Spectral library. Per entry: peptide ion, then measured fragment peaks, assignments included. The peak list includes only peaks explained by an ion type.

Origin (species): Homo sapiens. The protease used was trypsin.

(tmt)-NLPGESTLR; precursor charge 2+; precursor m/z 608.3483
102.055 ... 3 [immonium E],
112.087 ... 8 [immonium R-NH3],
155.081 ... 5 [internal PG],
158.092 ... 17 [y1-NH3],
175.119 ... 68 [y1],
230.170 ... 63 [whole tag],
271.175 ... 10 [y2-NH3],
284.124 ... 15 [internal PGE],
288.203 ... 9 [y2],
316.218 ... 22 [a1],
344.213 ... 100 [b1],
371.156 ... 8 [internal PGES],
389.251 ... 3 [y3],
429.301 ... 37 [a2],
457.297 ... 76 [b2],
476.283 ... 34 [y4],
599.834 ... 3 [parent-NH3^2],
605.323 ... 2 [y5],
611.372 ... 13 [b4],
662.348 ... 6 [y6],
712.420 ... 10 [a5],
740.411 ... 21 [b5],
742.375 ... 13 [y7-NH3],
759.398 ... 57 [y7],
799.449 ... 5 [a6],
809.435 ... 9 [b6-H2O],
827.449 ... 14 [b6],
872.486 ... 15 [y8],
900.498 ... 6 [a7],
910.477 ... 9 [b7-H2O],
928.495 ... 14 [b7]
Confidence: confident

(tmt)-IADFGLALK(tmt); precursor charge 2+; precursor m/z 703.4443
120.080 ... 4 [immonium F],
230.170 ... 100 [whole tag],
315.260 ... 41 [a1],
343.255 ... 24 [b1],
376.276 ... 38 [y1],
414.291 ... 8 [b2],
489.357 ... 15 [y2],
529.318 ... 52 [b3],
560.394 ... 20 [y3],
730.508 ... 10 [y5],
733.408 ... 18 [b5],
846.492 ... 7 [b6],
877.576 ... 33 [y6],
917.524 ... 18 [b7],
1030.611 ... 8 [b8],
1063.636 ... 16 [y8]
Confidence: confident

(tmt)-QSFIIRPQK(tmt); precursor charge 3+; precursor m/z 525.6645
112.087 ... 5 [immonium R-NH3],
120.081 ... 10 [immonium F],
230.170 ... 100 [whole tag],
330.234 ... 10 [a1],
358.228 ... 11 [b1],
376.275 ... 30 [y1],
445.260 ... 31 [b2],
504.334 ... 10 [y2],
564.336 ... 7 [a3],
592.330 ... 58 [b3],
601.387 ... 83 [y3],
609.375 ... 10 [y8^2],
705.411 ... 45 [b4],
740.462 ... 22 [y4-NH3],
818.501 ... 6 [b5],
1217.753 ... 9 [y8]
Confidence: confident

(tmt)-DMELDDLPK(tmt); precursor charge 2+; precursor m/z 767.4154
230.170 ... 67 [whole tag],
345.197 ... 35 [b1],
376.277 ... 30 [y1],
448.242 ... 5 [a2],
473.329 ... 78 [y2],
476.240 ... 13 [b2],
577.282 ... 13 [a3],
586.412 ... 34 [y3],
605.280 ... 34 [b3],
701.439 ... 16 [y4],
718.371 ... 15 [b4],
816.467 ... 5 [y5],
833.387 ... 21 [b5],
948.418 ... 100 [b6],
1061.501 ... 19 [b7]
Confidence: confident

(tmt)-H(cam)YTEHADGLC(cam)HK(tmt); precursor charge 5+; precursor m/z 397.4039
102.055 ... 1 [immonium E],
110.072 ... 100 [immonium H],
133.043 ... 13 [immonium C(cam)],
136.076 ... 5 [immonium Y],
230.170 ... 37 [whole tag],
244.092 ... 2 [internal ADG],
257.172 ... 2 [y2^2],
335.679 ... 7 [b3-H2O^2],
376.276 ... 31 [y1],
400.201 ... 2 [b4-H2O^2],
409.206 ... 5 [b4^2],
424.251 ... 2 [b1],
477.734 ... 2 [b5^2],
513.332 ... 13 [y2],
570.771 ... 2 [b7^2],
660.367 ... 1 [a3],
673.363 ... 2 [y3],
688.363 ... 2 [b3],
817.407 ... 12 [b4],
1197.548 ... 2 [b8]
Confidence: probable